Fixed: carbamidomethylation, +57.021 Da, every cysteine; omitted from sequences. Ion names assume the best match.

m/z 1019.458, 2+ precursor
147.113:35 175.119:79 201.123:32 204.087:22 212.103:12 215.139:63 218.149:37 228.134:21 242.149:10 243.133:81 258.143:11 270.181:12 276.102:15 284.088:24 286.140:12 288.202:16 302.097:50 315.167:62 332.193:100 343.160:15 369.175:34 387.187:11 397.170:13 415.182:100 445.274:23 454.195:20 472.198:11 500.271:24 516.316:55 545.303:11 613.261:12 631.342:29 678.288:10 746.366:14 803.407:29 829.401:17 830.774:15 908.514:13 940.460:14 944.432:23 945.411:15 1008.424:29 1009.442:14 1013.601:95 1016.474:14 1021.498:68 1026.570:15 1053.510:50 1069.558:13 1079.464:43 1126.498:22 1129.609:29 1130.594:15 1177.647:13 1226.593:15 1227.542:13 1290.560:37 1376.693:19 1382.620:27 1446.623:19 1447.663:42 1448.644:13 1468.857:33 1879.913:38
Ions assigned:
y3	332.193
b4	415.182
b2	243.133
a2	215.139
y3-NH3	315.167
y5	516.316
internal EGD	302.097
y10	1079.464
y12-CH4SO	1290.560
y2	218.149
y1	147.113
y2-NH3	201.123
y9	1008.424
y6	631.342
internal EGD-H2O	284.088
y9-CH4SO	944.432
y4	445.274
y8-CH4SO	829.401
internal GDIG	343.160
y7	746.366
b4-H2O	397.170
internal IGV	270.181
internal GDI	286.140
a4	387.187
Match: LEGDIGVM[Oxidation]QADM[Oxidation]DDAINAK
Reliability: 0.99
PTMs: oxidation on M8 and oxidation on M12
Formula: C82H136N22O34S2
Calculated mass: 2036.9031 Da
Matched intensity: 49%
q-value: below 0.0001
Precursor neutral mass: 2036.901 Da
Order taken from the database: L1-E2, G3-D4, I5-Q9, D11-M12

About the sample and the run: Species sampled: Schistosoma mansoni. Sample details: material: male posterior third (back end); time: adult, 45 days after mouse infection; sex: male. Proteolytic enzyme: trypsin.